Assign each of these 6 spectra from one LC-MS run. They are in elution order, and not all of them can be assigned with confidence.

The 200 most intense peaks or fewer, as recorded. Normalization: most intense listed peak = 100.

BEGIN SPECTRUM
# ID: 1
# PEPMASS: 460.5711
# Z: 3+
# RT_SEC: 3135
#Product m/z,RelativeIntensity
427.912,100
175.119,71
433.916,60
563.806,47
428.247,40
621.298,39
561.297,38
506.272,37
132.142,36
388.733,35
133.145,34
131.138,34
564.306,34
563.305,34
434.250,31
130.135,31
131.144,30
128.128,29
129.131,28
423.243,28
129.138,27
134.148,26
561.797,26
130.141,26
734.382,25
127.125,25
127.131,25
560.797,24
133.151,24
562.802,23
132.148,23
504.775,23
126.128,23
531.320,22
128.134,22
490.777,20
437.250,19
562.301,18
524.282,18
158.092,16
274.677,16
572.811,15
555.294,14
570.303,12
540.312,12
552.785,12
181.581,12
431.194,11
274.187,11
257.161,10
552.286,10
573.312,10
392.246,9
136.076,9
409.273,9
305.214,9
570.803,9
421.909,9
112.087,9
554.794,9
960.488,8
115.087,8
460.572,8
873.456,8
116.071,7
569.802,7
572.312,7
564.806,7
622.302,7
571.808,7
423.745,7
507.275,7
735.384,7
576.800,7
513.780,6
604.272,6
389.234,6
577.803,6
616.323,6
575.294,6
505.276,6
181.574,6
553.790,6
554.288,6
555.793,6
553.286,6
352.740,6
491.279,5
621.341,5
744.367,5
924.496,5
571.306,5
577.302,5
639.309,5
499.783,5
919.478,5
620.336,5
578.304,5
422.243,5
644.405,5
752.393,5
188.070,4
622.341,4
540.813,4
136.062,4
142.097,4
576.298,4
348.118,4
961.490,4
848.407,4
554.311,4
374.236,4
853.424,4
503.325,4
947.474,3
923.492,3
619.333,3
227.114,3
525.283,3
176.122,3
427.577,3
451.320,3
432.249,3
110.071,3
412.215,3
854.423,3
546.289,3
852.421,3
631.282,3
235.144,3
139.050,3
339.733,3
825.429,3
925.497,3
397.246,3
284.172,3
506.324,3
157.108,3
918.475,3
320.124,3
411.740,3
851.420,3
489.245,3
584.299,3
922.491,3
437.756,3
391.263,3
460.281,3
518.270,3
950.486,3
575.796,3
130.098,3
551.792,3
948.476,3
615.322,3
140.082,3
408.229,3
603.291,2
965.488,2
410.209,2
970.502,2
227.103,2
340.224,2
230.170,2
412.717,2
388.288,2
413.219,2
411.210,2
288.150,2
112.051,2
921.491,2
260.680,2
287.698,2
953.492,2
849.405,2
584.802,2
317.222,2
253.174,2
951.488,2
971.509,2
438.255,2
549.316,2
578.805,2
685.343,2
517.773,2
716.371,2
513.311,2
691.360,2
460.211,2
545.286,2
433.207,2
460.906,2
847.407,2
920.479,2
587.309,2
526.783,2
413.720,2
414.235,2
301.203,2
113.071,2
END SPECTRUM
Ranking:
#1 (tmtpro)-SRLDS(ph)YVR, very strong
Identified fragments: y1 (175.12) | y2 (274.19) | y3 (437.25) | b1 (392.25) | b2^2 (274.68) | b4^2 (388.73) | y1-H2O (157.11) | y1-NH3 (158.09) | y2-NH3 (257.16) | y4-H3PO4 (506.27) | y5-H3PO4 (621.30) | y6-H3PO4 (734.38) | b2-NH3 (531.32) | b3-NH3 (644.41) | b5-H3PO4^2 (423.24) | b6-H3PO4^2 (504.78) | b7-H3PO4^2 (554.31) | p-H3PO4^3 (427.91) | p^3 (460.57) | immonium R-NH3 (112.09) | immonium Y (136.08) | tag ion (305.21) | reporter ion (126.13) | reporter ion (127.13) | reporter ion (127.13) | reporter ion (128.13) | reporter ion (128.13) | reporter ion (129.13) | reporter ion (129.14) | reporter ion (130.14) | reporter ion (130.14) | reporter ion (131.14) | reporter ion (131.14) | reporter ion (132.14) | reporter ion (132.15) | reporter ion (133.15) | reporter ion (133.15) | reporter ion (134.15) | y1+i (176.12) | b4^2+i (389.23) | b5-H3PO4^2+i (423.75) | p-H3PO4^3+i (428.25) | y3+i (438.26) | p^3+i (460.91) | b6-H3PO4^2+i (505.28) | y4-H3PO4+i (507.28) | y5-H3PO4+i (622.30) | y6-H3PO4+i (735.38)

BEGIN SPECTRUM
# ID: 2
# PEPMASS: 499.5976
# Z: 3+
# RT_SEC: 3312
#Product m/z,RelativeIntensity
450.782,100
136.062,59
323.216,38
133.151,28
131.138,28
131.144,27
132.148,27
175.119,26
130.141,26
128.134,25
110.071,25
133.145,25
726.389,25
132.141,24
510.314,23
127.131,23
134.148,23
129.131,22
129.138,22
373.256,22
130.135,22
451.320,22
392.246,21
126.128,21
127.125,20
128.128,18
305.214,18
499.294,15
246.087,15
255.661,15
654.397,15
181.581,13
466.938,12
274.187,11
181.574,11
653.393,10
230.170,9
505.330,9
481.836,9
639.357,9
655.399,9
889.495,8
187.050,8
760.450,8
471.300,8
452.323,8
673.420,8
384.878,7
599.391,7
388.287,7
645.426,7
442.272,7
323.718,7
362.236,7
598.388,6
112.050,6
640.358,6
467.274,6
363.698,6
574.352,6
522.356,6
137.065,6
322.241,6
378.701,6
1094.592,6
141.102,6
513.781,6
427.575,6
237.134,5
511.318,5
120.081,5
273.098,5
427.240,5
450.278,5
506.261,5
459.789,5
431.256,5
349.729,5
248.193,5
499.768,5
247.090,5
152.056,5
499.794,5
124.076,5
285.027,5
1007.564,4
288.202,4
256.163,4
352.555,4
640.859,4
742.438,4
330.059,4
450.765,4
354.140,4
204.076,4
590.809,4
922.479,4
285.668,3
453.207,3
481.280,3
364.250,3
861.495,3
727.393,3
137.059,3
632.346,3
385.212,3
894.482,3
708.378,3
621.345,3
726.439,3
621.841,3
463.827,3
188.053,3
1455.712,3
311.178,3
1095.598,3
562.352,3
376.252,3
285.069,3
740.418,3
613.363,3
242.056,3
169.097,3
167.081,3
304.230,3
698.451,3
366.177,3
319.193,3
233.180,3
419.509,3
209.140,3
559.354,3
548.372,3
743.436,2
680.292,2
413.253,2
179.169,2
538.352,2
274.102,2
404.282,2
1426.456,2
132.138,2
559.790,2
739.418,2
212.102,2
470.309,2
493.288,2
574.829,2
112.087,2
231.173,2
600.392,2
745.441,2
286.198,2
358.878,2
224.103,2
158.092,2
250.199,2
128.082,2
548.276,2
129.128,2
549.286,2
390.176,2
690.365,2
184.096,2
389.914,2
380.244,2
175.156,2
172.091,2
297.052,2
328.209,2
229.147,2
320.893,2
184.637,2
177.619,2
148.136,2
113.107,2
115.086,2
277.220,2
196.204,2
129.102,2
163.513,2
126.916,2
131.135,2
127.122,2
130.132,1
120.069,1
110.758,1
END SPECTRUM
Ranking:
#1 (tmtpro)-SIS(ph)VSEHVVR, very strong
Identified fragments: y1 (175.12) | y2 (274.19) | y3 (373.26) | y4 (510.31) | y4^2 (255.66) | y5 (639.36) | y6 (726.39) | y6^2 (363.70) | b1 (392.25) | b2 (505.33) | y1-NH3 (158.09) | y4-NH3 (493.29) | y5-H2O (621.35) | y5-H2O^2 (311.18) | y6-H2O (708.38) | y8-H3PO4 (894.48) | y9-H3PO4 (1007.56) | b3-H3PO4 (574.35) | b4-H3PO4 (673.42) | b5-H3PO4 (760.45) | b6-H3PO4 (889.50) | b7-H3PO4^2 (513.78) | a1 (364.25) | p-H3PO4^3 (466.94) | int(SEH) (354.14) | int(EHV) (366.18) | int(VSEH) (453.21) | immonium H (110.07) | immonium R-NH3 (112.09) | tag ion (305.21) | reporter ion (126.13) | reporter ion (127.12) | reporter ion (127.13) | reporter ion (127.13) | reporter ion (128.13) | reporter ion (128.13) | reporter ion (129.13) | reporter ion (129.13) | reporter ion (129.14) | reporter ion (130.13) | reporter ion (130.14) | reporter ion (130.14) | reporter ion (131.14) | reporter ion (131.14) | reporter ion (131.14) | reporter ion (132.14) | reporter ion (132.14) | reporter ion (132.15) | reporter ion (133.15) | reporter ion (133.15) | reporter ion (134.15) | y4^2+i (256.16) | p-H3PO4^3+i (467.27) | y4+i (511.32) | y5+i (640.36) | y6+i (727.39)

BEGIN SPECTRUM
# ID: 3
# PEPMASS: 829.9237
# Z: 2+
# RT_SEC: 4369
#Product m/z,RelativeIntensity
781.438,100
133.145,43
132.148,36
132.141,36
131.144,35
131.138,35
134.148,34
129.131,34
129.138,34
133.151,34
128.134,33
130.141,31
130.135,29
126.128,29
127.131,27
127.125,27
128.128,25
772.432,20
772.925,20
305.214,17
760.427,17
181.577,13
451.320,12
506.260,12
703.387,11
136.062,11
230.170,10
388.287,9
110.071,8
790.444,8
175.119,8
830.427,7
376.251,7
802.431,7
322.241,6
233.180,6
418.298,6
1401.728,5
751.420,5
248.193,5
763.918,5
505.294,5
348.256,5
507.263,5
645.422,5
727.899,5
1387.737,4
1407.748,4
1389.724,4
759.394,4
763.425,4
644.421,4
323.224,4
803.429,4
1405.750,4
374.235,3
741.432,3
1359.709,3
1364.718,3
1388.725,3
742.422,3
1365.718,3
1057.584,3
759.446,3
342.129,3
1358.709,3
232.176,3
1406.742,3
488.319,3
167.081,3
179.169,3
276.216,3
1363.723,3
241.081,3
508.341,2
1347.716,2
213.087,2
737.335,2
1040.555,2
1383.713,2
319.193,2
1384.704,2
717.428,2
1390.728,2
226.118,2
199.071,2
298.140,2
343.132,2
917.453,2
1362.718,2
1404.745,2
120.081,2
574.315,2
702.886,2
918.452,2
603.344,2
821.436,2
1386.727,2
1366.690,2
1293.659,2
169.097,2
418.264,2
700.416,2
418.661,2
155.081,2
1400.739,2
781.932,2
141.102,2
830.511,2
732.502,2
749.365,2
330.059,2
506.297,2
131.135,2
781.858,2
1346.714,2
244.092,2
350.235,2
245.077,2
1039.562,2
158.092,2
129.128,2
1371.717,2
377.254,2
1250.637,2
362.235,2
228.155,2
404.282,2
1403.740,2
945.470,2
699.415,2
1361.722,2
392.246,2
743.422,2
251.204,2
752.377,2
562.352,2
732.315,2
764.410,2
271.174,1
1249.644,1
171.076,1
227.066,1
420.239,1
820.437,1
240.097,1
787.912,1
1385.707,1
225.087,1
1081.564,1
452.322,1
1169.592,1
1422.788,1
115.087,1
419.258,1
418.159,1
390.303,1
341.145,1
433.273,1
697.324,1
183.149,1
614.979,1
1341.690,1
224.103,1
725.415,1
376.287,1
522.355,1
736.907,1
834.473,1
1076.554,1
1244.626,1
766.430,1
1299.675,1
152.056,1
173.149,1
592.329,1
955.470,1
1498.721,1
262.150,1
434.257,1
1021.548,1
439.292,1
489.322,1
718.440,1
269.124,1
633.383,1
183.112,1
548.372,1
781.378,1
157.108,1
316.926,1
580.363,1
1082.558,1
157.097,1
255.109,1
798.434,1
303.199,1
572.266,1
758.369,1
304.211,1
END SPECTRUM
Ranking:
#1 (tmtpro)-AES(ph)LDDRILSR, strong
Identified fragments: y1 (175.12) | y2 (262.15) | y4 (488.32) | y5 (644.42) | y6 (759.45) | b1 (376.25) | b2 (505.29) | y1-H2O (157.11) | y1-NH3 (158.09) | y6-H2O (741.43) | y6-NH3 (742.42) | b3-H3PO4 (574.32) | b5-H3PO4 (802.43) | b6-H3PO4 (917.45) | a1 (348.26) | tag ion (305.21) | reporter ion (126.13) | reporter ion (127.13) | reporter ion (127.13) | reporter ion (128.13) | reporter ion (128.13) | reporter ion (129.13) | reporter ion (129.13) | reporter ion (129.14) | reporter ion (130.14) | reporter ion (130.14) | reporter ion (131.14) | reporter ion (131.14) | reporter ion (131.14) | reporter ion (132.14) | reporter ion (132.15) | reporter ion (133.15) | reporter ion (133.15) | reporter ion (134.15) | b1+i (377.25) | y4+i (489.32) | b2+i (506.30) | y6-NH3+i (743.42) | b5-H3PO4+i (803.43) | b6-H3PO4+i (918.45)

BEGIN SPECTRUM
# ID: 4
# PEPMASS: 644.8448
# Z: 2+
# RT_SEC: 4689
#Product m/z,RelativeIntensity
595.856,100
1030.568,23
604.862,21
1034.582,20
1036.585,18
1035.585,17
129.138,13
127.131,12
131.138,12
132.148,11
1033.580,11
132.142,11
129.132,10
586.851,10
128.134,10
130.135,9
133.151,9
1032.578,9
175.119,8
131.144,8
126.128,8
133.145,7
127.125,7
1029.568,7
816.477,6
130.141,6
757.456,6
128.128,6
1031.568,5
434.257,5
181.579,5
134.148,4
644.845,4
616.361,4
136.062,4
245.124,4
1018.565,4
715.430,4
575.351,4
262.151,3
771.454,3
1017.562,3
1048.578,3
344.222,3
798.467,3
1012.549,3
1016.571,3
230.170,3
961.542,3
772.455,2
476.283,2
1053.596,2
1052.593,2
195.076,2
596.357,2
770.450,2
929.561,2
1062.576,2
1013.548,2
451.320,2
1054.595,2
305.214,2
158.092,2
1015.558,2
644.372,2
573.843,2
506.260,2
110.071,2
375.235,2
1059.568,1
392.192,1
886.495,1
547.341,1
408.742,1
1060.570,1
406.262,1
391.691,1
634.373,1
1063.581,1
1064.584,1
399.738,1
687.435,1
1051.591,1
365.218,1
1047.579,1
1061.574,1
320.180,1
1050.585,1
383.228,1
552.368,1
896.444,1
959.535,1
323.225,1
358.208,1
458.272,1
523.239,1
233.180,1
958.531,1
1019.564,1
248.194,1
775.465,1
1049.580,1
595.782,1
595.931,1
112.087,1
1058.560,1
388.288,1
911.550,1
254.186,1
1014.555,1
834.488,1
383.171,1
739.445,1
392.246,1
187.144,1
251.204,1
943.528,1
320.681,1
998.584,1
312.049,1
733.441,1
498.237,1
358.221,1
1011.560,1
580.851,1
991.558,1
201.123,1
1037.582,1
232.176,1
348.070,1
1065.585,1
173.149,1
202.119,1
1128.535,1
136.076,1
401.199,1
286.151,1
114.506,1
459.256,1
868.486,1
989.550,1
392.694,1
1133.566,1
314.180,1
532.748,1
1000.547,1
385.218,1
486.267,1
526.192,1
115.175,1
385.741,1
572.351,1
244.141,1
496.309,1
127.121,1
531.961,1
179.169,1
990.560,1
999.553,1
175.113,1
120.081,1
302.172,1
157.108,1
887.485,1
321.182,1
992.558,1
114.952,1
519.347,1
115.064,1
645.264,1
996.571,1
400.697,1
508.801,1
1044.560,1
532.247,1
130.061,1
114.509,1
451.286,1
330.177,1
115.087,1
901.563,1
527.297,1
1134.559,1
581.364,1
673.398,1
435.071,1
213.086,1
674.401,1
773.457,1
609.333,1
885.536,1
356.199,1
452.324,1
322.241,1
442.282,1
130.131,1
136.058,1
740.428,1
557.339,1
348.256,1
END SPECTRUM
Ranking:
#1 (tmtpro)-ELS(ph)VTISR, very strong
Identified fragments: y1 (175.12) | y2 (262.15) | y3 (375.24) | y4 (476.28) | y5 (575.35) | b1 (434.26) | b2 (547.34) | y1-H2O (157.11) | y1-NH3 (158.09) | y2-H2O (244.14) | y2-NH3 (245.12) | y3-NH3 (358.21) | y4-H2O (458.27) | y4-NH3 (459.26) | y5-H2O (557.34) | y7-H3PO4 (757.46) | b3-H3PO4 (616.36) | b4-H3PO4 (715.43) | b5-H3PO4 (816.48) | b5-H2O (896.44) | b6-H3PO4 (929.56) | a1 (406.26) | a2 (519.35) | p-H3PO4^2 (595.86) | p^2 (644.85) | int(VT) (201.12) | int(TIS) (302.17) | immonium R-NH3 (112.09) | tag ion (305.21) | reporter ion (126.13) | reporter ion (127.12) | reporter ion (127.13) | reporter ion (127.13) | reporter ion (128.13) | reporter ion (128.13) | reporter ion (129.13) | reporter ion (129.14) | reporter ion (130.13) | reporter ion (130.14) | reporter ion (130.14) | reporter ion (131.14) | reporter ion (131.14) | reporter ion (132.14) | reporter ion (132.15) | reporter ion (133.15) | reporter ion (133.15) | reporter ion (134.15) | p-H3PO4^2+i (596.36)

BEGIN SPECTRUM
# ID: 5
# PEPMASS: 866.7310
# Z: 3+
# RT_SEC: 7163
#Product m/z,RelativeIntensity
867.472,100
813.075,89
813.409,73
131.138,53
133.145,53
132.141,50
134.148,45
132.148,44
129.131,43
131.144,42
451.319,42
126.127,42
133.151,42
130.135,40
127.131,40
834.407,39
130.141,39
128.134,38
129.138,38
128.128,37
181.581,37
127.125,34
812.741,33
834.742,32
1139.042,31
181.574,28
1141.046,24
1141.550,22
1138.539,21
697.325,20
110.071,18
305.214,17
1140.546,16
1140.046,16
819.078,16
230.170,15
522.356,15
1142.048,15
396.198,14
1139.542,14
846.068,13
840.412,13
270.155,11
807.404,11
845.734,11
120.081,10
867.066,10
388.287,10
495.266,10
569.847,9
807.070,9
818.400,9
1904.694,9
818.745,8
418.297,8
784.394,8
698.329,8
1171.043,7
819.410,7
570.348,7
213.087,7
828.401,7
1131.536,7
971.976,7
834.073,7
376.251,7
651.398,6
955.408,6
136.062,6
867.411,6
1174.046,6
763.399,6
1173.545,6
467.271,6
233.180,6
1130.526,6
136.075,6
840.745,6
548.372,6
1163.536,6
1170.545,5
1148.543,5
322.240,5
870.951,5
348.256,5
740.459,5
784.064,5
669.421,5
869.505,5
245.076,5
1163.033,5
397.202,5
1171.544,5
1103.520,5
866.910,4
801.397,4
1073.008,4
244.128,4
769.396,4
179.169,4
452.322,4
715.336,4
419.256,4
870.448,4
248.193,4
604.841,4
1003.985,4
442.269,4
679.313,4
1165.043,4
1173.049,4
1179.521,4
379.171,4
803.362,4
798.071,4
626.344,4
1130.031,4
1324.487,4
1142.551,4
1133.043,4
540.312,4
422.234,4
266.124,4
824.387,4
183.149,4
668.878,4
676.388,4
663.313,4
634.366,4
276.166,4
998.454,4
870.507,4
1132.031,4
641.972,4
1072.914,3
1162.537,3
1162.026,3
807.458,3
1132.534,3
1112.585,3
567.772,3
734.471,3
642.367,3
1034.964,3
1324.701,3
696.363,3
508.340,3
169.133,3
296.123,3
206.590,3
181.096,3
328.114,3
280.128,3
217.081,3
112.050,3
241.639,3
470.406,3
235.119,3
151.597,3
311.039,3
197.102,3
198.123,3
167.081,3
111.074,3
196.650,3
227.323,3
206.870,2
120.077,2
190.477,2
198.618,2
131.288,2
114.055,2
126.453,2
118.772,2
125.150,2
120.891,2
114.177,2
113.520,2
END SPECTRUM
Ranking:
#1 (ac)-ARGS(ph)VSDEEM(ox)MELREAFAK(tmtpro), weak
#2 (ac)-ARGS(ph)VSDEEMM(ox)ELREAFAK(tmtpro), weak
#3 (ac)-ARGSVS(ph)DEEM(ox)MELREAFAK(tmtpro), very weak
Identified fragments (first sequence): y1 (451.32) | y2 (522.36) | y3 (669.42) | y4 (740.46) | y5 (869.51) | y7^2 (569.85) | y8^2 (634.37) | b1 (114.06) | b2 (270.16) | b4-H3PO4 (396.20) | b5-H3PO4 (495.27) | b7-H3PO4 (697.33) | b9-H3PO4 (955.41) | p-H3PO4^3 (834.07) | immonium F (120.08) | tag ion (305.21) | reporter ion (126.13) | reporter ion (127.13) | reporter ion (127.13) | reporter ion (128.13) | reporter ion (128.13) | reporter ion (129.13) | reporter ion (129.14) | reporter ion (130.14) | reporter ion (130.14) | reporter ion (131.14) | reporter ion (131.14) | reporter ion (132.14) | reporter ion (132.15) | reporter ion (133.15) | reporter ion (133.15) | reporter ion (134.15) | b4-H3PO4+i (397.20) | y1+i (452.32) | y7^2+i (570.35) | b7-H3PO4+i (698.33) | y5+i (870.51)

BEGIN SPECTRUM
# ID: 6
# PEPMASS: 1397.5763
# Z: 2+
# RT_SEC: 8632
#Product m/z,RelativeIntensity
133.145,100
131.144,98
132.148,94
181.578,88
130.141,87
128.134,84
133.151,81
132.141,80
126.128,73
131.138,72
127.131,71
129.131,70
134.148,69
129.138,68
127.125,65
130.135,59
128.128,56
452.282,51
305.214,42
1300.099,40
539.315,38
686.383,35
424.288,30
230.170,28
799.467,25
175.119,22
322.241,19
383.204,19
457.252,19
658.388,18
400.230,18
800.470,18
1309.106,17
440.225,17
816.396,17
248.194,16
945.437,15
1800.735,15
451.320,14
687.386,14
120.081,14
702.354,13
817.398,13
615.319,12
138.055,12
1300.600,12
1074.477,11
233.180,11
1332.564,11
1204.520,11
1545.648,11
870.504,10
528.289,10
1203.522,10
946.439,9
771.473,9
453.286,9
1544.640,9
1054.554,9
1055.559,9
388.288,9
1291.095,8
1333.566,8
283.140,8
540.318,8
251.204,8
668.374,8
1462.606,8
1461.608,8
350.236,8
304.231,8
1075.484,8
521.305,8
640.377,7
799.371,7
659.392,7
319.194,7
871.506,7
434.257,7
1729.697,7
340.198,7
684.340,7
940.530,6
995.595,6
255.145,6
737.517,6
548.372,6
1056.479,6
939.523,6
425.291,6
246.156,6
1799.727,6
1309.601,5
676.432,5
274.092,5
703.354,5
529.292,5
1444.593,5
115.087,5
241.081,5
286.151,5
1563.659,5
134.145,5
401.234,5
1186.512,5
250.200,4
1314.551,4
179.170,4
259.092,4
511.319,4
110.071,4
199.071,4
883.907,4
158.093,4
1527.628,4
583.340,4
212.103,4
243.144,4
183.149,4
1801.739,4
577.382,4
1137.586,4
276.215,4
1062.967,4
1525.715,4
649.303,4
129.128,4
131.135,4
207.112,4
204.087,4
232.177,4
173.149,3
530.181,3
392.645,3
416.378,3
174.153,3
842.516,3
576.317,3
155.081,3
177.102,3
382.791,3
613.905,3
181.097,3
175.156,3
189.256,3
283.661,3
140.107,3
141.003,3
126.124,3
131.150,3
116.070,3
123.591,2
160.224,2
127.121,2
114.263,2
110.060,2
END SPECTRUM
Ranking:
#1 (tmtpro)-FSFLAS(ph)DT(ph)EEEEENSSAGPGAR, very strong
Identified fragments: y1 (175.12) | y2 (246.16) | y4 (400.23) | y5 (457.25) | y6 (528.29) | y7 (615.32) | y8 (702.35) | y9 (816.40) | y10 (945.44) | y11 (1074.48) | y12 (1203.52) | y13 (1332.56) | y14 (1461.61) | b1 (452.28) | b2 (539.32) | b3 (686.38) | b4 (799.47) | b5 (870.50) | y1-NH3 (158.09) | y3-NH3 (286.15) | y4-NH3 (383.20) | y5-NH3 (440.23) | y8-H2O (684.34) | y9-NH3 (799.37) | y11-H2O (1056.48) | y13-H2O (1314.55) | y15-H3PO4 (1544.64) | b2-H2O (521.31) | b3-H2O (668.37) | b6-H3PO4 (939.52) | b7-H3PO4 (1054.55) | a1 (424.29) | a2 (511.32) | a3 (658.39) | a4 (771.47) | int(GP) (155.08) | int(GPG) (212.10) | int(EE-H2O) (241.08) | int(EE) (259.09) | int(AGPG) (283.14) | immonium F (120.08) | tag ion (305.21) | reporter ion (126.12) | reporter ion (126.13) | reporter ion (127.12) | reporter ion (127.13) | reporter ion (127.13) | reporter ion (128.13) | reporter ion (128.13) | reporter ion (129.13) | reporter ion (129.13) | reporter ion (129.14) | reporter ion (130.14) | reporter ion (130.14) | reporter ion (131.14) | reporter ion (131.14) | reporter ion (131.14) | reporter ion (131.15) | reporter ion (132.14) | reporter ion (132.15) | reporter ion (133.15) | reporter ion (133.15) | reporter ion (134.15) | reporter ion (134.15) | y4+i (401.23) | a1+i (425.29) | b1+i (453.29) | y6+i (529.29) | b2+i (540.32) | a3+i (659.39) | b3+i (687.39) | y8+i (703.35) | b4+i (800.47) | y9+i (817.40) | b5+i (871.51) | b6-H3PO4+i (940.53) | y10+i (946.44) | b7-H3PO4+i (1055.56) | y11+i (1075.48) | y12+i (1204.52) | y13+i (1333.57) | y14+i (1462.61) | y15-H3PO4+i (1545.65)

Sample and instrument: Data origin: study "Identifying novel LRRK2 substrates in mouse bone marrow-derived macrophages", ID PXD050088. The sample is from Mus musculus. Conditions of this sample: material: bone marrow-derived macrophages. Peptides were produced with trypsin as the protease. These are HCD spectra acquired on Orbitrap Eclipse.